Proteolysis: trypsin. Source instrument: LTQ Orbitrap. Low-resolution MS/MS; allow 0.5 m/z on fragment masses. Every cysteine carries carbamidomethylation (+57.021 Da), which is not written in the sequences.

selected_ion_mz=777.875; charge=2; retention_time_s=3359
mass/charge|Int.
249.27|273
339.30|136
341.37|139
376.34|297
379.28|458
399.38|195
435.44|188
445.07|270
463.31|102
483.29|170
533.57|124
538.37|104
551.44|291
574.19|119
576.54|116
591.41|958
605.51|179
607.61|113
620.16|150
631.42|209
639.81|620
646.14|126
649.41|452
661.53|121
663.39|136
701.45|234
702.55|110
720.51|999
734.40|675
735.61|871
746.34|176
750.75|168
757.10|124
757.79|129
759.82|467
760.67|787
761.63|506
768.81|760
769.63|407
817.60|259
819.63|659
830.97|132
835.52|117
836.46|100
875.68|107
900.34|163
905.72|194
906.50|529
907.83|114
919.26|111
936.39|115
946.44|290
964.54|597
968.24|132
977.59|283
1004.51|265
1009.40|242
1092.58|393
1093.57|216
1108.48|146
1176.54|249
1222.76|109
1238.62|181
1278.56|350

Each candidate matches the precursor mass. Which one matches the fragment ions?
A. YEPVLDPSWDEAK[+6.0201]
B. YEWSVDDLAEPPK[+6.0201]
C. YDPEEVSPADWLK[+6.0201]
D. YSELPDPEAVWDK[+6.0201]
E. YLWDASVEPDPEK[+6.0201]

E

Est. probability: 0.99
What each peak is:
249.27 a(2)
379.28 y(3)
435.44 a(3)
463.31 b(3)
591.41 y(5)
631.42 b(5)-18
639.81 y(11)^2+
649.41 b(5)
720.51 y(6)
768.81 precursor-18^2+
819.63 y(7)
835.52 b(7)
906.50 y(8)
946.44 b(8)-18
964.54 b(8)
977.59 y(9)
1092.58 y(10)
1093.57 y(10) 13C
1176.54 b(10)
1278.56 y(11)